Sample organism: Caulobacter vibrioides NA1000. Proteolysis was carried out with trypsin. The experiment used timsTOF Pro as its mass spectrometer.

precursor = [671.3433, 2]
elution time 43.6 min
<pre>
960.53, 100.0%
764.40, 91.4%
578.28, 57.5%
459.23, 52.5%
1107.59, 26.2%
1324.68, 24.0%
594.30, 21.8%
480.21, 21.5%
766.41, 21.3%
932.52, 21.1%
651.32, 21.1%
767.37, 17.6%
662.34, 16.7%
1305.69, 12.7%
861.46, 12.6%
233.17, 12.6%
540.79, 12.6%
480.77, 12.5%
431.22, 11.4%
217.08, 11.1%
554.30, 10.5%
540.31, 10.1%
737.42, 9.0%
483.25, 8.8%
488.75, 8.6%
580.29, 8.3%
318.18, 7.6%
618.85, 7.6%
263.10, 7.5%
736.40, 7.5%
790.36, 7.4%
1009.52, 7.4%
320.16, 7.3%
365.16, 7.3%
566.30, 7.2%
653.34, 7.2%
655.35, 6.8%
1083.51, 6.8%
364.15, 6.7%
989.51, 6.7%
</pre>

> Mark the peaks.
y5 = 578.28, b6 = 594.30, b7 +G = 651.32, b8 +L = 764.40, b9 +P = 861.46, b10 +V = 960.53, b10 2+ = 480.77, b11 +F = 1107.59, b11 2+ = 554.30, y2-H2O = 217.08, y3-H2O = 364.15, a6 = 566.30, parent-H2O 2+ = 662.34, int PVFD = 459.23

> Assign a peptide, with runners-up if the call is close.
1. GGQTHIGLPVFDT, probability 99%

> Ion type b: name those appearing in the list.
b6, b7, b8, b9, b10 and b11.

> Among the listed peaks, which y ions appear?
y5.

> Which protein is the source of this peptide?
Succinate--CoA ligase [ADP-forming] subunit alpha (sucD, A0A0H3C3C4), residues 44 to 56.